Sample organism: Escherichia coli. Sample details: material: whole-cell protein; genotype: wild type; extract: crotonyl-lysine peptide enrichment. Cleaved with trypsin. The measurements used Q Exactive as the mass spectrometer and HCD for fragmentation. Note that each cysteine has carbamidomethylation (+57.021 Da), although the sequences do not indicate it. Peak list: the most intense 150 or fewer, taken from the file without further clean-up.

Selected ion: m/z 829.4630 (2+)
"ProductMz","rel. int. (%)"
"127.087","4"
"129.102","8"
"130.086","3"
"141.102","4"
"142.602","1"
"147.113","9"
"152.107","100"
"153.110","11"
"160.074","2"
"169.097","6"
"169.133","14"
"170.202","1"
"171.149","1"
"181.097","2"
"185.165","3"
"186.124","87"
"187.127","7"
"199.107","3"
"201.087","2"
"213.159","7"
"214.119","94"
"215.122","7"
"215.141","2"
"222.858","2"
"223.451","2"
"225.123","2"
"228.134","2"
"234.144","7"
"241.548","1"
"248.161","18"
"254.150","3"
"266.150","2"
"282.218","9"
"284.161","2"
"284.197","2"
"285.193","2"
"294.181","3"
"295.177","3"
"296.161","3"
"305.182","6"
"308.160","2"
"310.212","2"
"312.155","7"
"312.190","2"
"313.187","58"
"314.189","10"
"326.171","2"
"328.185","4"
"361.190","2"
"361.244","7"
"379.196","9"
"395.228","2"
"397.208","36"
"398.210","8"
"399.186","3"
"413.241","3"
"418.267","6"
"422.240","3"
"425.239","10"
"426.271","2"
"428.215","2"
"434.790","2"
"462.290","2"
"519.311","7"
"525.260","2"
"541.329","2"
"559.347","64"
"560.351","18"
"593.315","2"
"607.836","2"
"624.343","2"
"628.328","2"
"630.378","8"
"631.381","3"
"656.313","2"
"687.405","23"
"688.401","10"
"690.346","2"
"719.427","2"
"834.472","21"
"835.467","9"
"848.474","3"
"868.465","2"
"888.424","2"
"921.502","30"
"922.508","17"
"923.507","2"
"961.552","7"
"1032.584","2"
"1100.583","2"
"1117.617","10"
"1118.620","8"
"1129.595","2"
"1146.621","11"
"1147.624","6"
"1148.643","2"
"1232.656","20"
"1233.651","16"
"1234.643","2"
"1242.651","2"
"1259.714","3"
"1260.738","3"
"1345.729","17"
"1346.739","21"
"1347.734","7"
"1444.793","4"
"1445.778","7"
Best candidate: NVVLDK[+68.0262]SFGAPTITK (0.99)
Molecular formula: C76H124N18O23 | Calculated monoisotopic mass: 1656.9087 Da | Matched intensity: 66% | Bonds covered: 13 of 14 | From protein: Chaperonin GroEL (groEL, P0A6F7) | Residues: 37-51 | Organism: Escherichia coli | Precursor neutral mass: 1656.911 Da
What each peak is:
214.12  b2
186.12  a2
559.35  y5
313.19  b3
921.50  y9
687.41  y7
1346.74  y12 isotope
834.47  y8
1232.66  y11
248.16  y2
560.35  y5 isotope
1345.73  y12
922.51  y9 isotope
1233.65  y11 isotope
314.19  b3 isotope
425.24  int(LDK[+68.0262])
1117.62  y10
147.11  y1
1118.62  y10 isotope
129.10  y1-H2O
630.38  y6
215.12  b2 isotope
213.16  int(VL)
1347.73  y12 2nd isotope
361.24  y3
187.13  a2 isotope
312.16  int(DK[+68.0262])
169.10  int(AP)
141.10  int(AP-CO)
328.19  int(VLD)
1444.79  y13
199.11  int(PT)
631.38  y6 isotope
185.17  int(VL-CO)
294.18  int(PTI-H2O)
296.16  b3-NH3
413.24  int(PTIT)
295.18  b3-H2O
399.19  int(DK[+68.0262]S)
130.09  y1-NH3
541.33  y5-H2O
312.19  int(PTI)
923.51  y9 2nd isotope
181.10  int(PT-H2O)
462.29  y4
426.27  b4
284.16  int(K[+68.0262]S)
215.14  int(TI)
285.19  a3
1100.58  y10-NH3
266.15  int(K[+68.0262]S-H2O)